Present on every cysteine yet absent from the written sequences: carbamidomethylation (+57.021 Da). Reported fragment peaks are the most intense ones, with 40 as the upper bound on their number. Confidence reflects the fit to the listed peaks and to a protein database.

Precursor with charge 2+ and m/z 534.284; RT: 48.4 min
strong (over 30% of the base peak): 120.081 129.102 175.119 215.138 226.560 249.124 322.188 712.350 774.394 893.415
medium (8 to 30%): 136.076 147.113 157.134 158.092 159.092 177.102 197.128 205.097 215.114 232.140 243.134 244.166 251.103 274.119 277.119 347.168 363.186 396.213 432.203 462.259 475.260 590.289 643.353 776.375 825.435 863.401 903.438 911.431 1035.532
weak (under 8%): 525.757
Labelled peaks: 215.138: a2, 712.350: y6, 129.102: y1-18, 363.186: y3, 825.435: y7, 136.076: immonium Y, 903.438: b8-18, 243.134: b2, 462.259: y4, 147.113: y1
Proposed peptide: ELISYVSEK, confident
Calculated monoisotopic mass: 1066.5546 Da
Backbone bonds with an ion: 5 of 8
Protein: ABC-type multidrug transport system, ATPase component (Ferpe_1610, H9UDS6)
Position in protein: 77-85
Organism: Fervidobacterium pennivorans
Measured neutral mass: 1066.553 Da

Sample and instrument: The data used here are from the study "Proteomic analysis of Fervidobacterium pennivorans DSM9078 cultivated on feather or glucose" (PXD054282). Sample organism: Fervidobacterium pennivorans DSM 9078. Conditions of this sample: strain: DSM 9078; genome: CP003260. The enzyme used for digestion was trypsin. Measurements were performed with Orbitrap Exploris 480 as the instrument.